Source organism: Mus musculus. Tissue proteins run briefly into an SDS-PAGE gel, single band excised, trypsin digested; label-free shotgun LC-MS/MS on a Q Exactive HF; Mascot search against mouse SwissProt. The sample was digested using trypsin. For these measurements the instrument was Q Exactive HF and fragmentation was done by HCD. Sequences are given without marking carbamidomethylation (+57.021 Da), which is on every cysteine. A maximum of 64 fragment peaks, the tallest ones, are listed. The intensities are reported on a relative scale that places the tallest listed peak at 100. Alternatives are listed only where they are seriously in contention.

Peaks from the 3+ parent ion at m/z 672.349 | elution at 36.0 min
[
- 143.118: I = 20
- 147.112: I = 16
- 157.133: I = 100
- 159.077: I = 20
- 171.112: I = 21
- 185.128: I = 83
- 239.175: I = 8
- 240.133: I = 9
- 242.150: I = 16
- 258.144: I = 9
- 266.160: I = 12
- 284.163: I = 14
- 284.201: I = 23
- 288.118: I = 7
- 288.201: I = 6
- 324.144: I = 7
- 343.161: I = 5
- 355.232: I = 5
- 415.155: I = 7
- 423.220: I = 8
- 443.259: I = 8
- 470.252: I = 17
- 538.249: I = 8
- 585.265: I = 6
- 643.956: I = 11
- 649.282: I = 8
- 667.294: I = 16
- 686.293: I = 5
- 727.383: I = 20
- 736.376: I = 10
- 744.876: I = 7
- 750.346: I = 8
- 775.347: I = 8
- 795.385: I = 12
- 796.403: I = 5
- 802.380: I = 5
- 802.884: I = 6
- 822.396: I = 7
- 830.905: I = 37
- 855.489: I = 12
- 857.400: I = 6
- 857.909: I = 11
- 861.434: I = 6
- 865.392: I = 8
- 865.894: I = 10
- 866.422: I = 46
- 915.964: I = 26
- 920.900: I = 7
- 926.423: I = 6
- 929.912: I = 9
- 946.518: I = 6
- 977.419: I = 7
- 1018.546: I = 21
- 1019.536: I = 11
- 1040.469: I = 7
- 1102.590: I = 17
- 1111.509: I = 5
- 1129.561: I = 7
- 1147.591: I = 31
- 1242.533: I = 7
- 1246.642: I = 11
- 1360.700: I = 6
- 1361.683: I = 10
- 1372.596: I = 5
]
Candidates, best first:
1. AIVAGDQNVEYKGTVWHK 99%
PTMs: none
Backbone bonds with an ion: 13 of 17
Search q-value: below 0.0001
Taxon: Mus musculus
Observed mass: 2014.025 Da
Stretches of unproven order: A1-I2, G5-D6, G13-V15
Fragment annotation:
[
- 143.118: I = 20 internal-VA-CO
- 147.112: I = 16 y1
- 157.133: I = 100 a2
- 159.077: I = 20 ?
- 171.112: I = 21 internal-VA
- 185.128: I = 83 b2
- 239.175: I = 8 ?
- 240.133: I = 9 internal-GTV-H2O
- 242.150: I = 16 ?
- 258.144: I = 9 internal-GTV
- 266.160: I = 12 y2-H2O
- 284.163: I = 14 ?
- 284.201: I = 23 b3
- 288.118: I = 7 ?
- 288.201: I = 6 ?
- 324.144: I = 7 internal-WH
- 343.161: I = 5 internal-NVE
- 355.232: I = 5 b4
- 415.155: I = 7 internal-GDQN
- 423.220: I = 8 ?
- 443.259: I = 8 ?
- 470.252: I = 17 y3
- 538.249: I = 8 ?
- 585.265: I = 6 ?
- 643.956: I = 11 ?
- 649.282: I = 8 ?
- 667.294: I = 16 ?
- 686.293: I = 5 ?
- 727.383: I = 20 y6
- 736.376: I = 10 y12-NH3^2+
- 744.876: I = 7 y12^2+
- 750.346: I = 8 ?
- 775.347: I = 8 ?
- 795.385: I = 12 ?
- 796.403: I = 5 ?
- 802.380: I = 5 ?
- 802.884: I = 6 ?
- 822.396: I = 7 y14-NH3^2+
- 830.905: I = 37 y14^2+
- 855.489: I = 12 y7
- 857.400: I = 6 ?
- 857.909: I = 11 b16-NH3^2+
- 861.434: I = 6 ?
- 865.392: I = 8 ?
- 865.894: I = 10 ?
- 866.422: I = 46 b16^2+
- 915.964: I = 26 y16^2+
- 920.900: I = 7 ?
- 926.423: I = 6 ?
- 929.912: I = 9 ?
- 946.518: I = 6 ?
- 977.419: I = 7 ?
- 1018.546: I = 21 y8
- 1019.536: I = 11 ?
- 1040.469: I = 7 ?
- 1102.590: I = 17 ?
- 1111.509: I = 5 ?
- 1129.561: I = 7 y9-H2O
- 1147.591: I = 31 y9
- 1242.533: I = 7 ?
- 1246.642: I = 11 y10
- 1360.700: I = 6 y11
- 1361.683: I = 10 ?
- 1372.596: I = 5 ?
]
Probably co-isolated: SAETEKEMANMKEDFEK (3+), giving 159.077 -> b2 | 288.118 -> b3 | 538.249 -> y4 | 667.294 -> y5 | 775.347 -> b7 | 795.385 -> y6 | 926.423 -> y7 | 977.419 -> b9 | 1040.469 -> y8 | 1111.509 -> y9